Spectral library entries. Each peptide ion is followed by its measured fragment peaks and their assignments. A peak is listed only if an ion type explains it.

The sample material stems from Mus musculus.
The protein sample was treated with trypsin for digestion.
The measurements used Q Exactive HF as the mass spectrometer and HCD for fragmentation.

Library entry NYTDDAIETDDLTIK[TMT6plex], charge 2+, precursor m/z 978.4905
136.076 (173) [Imm-Y]
230.170 (250) [whole tag]
250.119 (549) [a2]
261.087 (88) [b2-17]
278.114 (331) [b2]
302.099 (96) [internal DDA]
332.109 (184) [internal TDD]
362.134 (77) [b3-17]
376.276 (984) [y1]
379.162 (126) [b3]
403.147 (211) [internal TDDA]
489.360 (469) [y2]
495.171 (63) [internal YTDD]
590.408 (581) [y3]
591.204 (82) [b5-18]
592.188 (58) [b5-17]
609.215 (81) [b5]
662.242 (106) [b6-18]
663.228 (161) [b6-17]
680.253 (187) [b6]
703.492 (511) [y4]
793.341 (58) [b7]
818.519 (368) [y5]
933.546 (374) [y6]
1034.594 (695) [y7]
1145.625 (252) [y8-18]
1163.637 (1000) [y8]
1276.721 (414) [y9]
1347.759 (159) [y10]
1462.784 (99) [y11]
1577.816 (75) [y12]
Conf.: 99%

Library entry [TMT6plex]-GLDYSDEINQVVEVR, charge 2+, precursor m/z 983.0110
175.119 (407) [y1]
230.170 (311) [whole tag]
274.188 (474) [y2]
287.192 (179) [b1]
372.282 (145) [a2]
400.276 (167) [b2]
515.303 (1000) [b3]
678.366 (138) [b4]
729.425 (128) [y6]
765.402 (79) [b5]
843.469 (77) [y7]
880.426 (404) [b6]
956.554 (117) [y8]
974.006 (78) [precursor-18^2]
974.507 (189) [precursor-17^2]
1009.469 (346) [b7]
1085.596 (330) [y9]
1122.555 (186) [b8]
1236.598 (129) [b9]
1287.654 (118) [y11]
1364.658 (110) [b10]
1365.658 (115) [b10 M+1]
1450.720 (426) [y12]
1451.722 (440) [y12 M+1]
1463.726 (75) [b11]
1464.724 (92) [b11 M+1]
1565.745 (95) [y13]
1566.752 (109) [y13 M+1]
Conf.: 99%